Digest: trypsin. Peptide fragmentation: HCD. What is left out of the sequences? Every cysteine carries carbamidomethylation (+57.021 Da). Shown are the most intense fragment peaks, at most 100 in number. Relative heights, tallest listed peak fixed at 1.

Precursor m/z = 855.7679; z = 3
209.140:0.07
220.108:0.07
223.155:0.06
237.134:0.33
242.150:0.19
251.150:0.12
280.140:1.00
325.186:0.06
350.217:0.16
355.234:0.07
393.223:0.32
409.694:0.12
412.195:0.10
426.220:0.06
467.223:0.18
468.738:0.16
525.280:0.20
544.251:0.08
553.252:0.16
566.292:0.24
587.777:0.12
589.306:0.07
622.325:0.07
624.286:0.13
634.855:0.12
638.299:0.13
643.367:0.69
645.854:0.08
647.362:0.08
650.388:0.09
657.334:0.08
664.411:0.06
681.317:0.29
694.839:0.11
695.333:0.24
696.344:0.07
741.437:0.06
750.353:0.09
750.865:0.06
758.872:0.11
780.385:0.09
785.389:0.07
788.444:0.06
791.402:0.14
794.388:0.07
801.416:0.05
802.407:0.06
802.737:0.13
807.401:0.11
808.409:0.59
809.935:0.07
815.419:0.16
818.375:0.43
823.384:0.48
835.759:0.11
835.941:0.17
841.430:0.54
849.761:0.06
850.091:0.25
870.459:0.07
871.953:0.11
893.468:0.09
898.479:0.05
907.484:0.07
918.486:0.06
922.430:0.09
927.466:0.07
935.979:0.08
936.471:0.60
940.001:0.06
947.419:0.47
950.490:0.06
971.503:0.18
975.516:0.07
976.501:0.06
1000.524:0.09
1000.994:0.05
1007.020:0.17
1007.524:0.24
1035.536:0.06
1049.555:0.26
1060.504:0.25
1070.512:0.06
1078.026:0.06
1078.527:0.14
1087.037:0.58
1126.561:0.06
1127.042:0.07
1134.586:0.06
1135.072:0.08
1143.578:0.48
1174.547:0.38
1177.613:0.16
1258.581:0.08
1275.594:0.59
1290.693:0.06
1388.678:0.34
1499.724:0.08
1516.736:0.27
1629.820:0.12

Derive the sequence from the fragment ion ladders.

The precursor m/z of 855.7679 at charge 3+ translates to a neutral mass of 2564.282 Da.

y series | from C-terminus | start H2O + H+ (19.018):
y? 467.223: +448.205 = unidentified residues
y? 566.292: +99.069 = V
y? 681.317: +115.025 = D
y? 818.375: +137.058 = H
y? 947.419: +129.044 = E
y? 1060.504: +113.085 = L/I
y? 1174.547: +114.043 = N
y? 1275.594: +101.047 = T
y? 1388.678: +113.084 = L/I
y? 1516.736: +128.058 = Q
y? 1629.820: +113.084 = L/I
Gap between the last y ion and the whole peptide (MH+): 935.47 = unidentified residues

b ladder from the N-terminus, baseline proton = 1.007:
b? 280.140: +279.133 = unidentified residues
b? 393.223: +113.083 = L/I
b? 553.252: +160.029 = C(+57.02)
b? 624.286: +71.034 = A
b? 695.333: +71.047 = A
b? 823.384: +128.051 = Q
b? 936.471: +113.087 = L/I
b? 1049.555: +113.084 = L/I
b? 1177.613: +128.058 = Q
b? 1290.693: +113.080 = L/I

What the steps support is [279.133]LCAAQLLQLTNLEHDV[448.205]; they leave the rest open. L = Leu or Ile.

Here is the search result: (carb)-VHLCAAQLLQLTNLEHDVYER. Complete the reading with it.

The gap of 279.133 is (carb)-VH, calculated 279.133.
The gap of 448.205 is YER, calculated 448.207.
The whole peptide comes to 2564.281 Da, against 2564.282 measured.

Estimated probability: 99%
Fragment assignments:
  223.155 HL-CO internal
  242.150 QL internal
  251.150 HL internal
  280.140 b2
  355.234 QLL internal
  393.223 b3
  409.694 y6 2+
  412.195 b7 2+
  467.223 y3
  468.738 b8 2+
  525.280 b9 2+
  553.252 b4
  566.292 y4
  587.777 y9 2+
  589.306 b10 2+
  624.286 b5
  638.299 y10 2+
  645.854 b11 2+
  681.317 y5
  694.839 y11 2+
  695.333 b6
  750.353 y12-NH3 2+
  758.872 y12 2+
  808.409 y20 3+
  809.935 b14 2+
  815.419 y13 2+
  818.375 y6
  823.384 b7
  849.761 precursor-H2O 3+
  850.091 precursor-NH3 3+
  871.953 y14 2+
  927.466 y15-NH3 2+
  935.979 y15 2+
  936.471 b8
  947.419 y7
  971.503 y16 2+
  1007.020 y17 2+
  1007.524 y17 2+ isotope
  1049.555 b9
  1060.504 y8
  1078.026 y18-H2O 2+
  1078.527 y18-NH3 2+
  1087.037 y18 2+
  1135.072 y19-NH3 2+
  1143.578 y19 2+
  1174.547 y9
  1177.613 b10
  1275.594 y10
  1290.693 b11
  1388.678 y11
  1516.736 y12
  1629.820 y13